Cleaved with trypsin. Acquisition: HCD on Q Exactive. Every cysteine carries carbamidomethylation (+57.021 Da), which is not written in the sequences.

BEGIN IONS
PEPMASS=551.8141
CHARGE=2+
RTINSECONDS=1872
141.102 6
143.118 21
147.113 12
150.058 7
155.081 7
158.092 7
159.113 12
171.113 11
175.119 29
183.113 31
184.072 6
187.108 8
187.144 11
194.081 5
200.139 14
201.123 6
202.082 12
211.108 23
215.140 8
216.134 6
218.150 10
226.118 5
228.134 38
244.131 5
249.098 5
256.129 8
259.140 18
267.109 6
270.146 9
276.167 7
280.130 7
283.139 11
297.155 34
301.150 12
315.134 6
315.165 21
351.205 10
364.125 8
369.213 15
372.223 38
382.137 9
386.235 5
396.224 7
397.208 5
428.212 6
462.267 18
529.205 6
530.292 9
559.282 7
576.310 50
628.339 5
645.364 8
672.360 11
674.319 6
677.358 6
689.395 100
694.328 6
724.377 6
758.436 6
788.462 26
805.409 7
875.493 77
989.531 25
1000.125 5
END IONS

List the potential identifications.
  LNSVLNSVTR - 0.99

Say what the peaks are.
158.092 is y1-NH3 | 159.113 is int. SV-CO | 175.119 is y1 | 183.113 is int. VT-H2O | 184.072 is int. NS-H2O | 187.108 is int. SV | 200.139 is a2 | 201.123 is int. VT | 202.082 is int. NS | 211.108 is b2-NH3 | 228.134 is b2 | 259.140 is y2-NH3 | 276.167 is y2 | 283.139 is int. NSV-H2O | 297.155 is b3-H2O | 301.150 is int. NSV | 315.165 is b3 | 396.224 is b4-H2O | 397.208 is b4-NH3 | 462.267 is y4 | 559.282 is y5-NH3 | 576.310 is y5 | 689.395 is y6 | 788.462 is y7 | 875.493 is y8 | 989.531 is y9